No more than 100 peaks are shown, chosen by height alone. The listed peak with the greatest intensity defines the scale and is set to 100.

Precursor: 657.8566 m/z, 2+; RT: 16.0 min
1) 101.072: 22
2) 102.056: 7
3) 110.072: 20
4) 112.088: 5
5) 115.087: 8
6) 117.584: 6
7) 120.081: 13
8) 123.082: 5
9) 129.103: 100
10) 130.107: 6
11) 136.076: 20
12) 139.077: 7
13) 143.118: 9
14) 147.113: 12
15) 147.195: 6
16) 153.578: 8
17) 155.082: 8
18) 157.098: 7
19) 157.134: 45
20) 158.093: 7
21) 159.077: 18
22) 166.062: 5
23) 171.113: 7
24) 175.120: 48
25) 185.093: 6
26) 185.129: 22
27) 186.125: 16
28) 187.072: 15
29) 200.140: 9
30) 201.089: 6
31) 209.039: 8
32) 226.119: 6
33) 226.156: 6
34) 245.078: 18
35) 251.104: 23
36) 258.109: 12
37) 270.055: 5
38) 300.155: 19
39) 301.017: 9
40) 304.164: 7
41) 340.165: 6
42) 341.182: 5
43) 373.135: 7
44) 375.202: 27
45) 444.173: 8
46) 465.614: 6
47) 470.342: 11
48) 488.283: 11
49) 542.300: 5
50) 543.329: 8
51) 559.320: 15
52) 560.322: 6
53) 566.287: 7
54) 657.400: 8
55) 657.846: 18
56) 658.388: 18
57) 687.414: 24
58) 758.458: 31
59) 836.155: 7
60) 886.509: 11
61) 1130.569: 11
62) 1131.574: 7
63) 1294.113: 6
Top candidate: ALDEQAKALAER 0.99
Chemical formula: C55H95N17O20; Theoretical neutral mass: 1313.6939 Da; Mass error: +3.6 ppm; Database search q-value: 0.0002; Organism: Nitrospira moscoviensis; Observed mass: 1313.699 Da; Residues the ladder does not order: A1-L2
Peak identities:
101.072	Q immonium
102.056	E immonium
112.088	R-NH3 immonium
157.134	a2
158.093	y1-NH3
175.120	y1
185.129	b2
300.155	b3
304.164	y2
373.135	internal DEQ
375.202	y3
444.173	internal DEQA
488.283	y4
542.300	y5-NH3
559.320	y5
560.322	y5 13C
687.414	y6
758.458	y7
886.509	y8
1130.569	y10
1131.574	y10 13C

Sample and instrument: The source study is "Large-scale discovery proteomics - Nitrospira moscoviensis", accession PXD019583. Taxon: Nitrospira moscoviensis. Peptides were produced with trypsin as the protease. Measured on Q Exactive.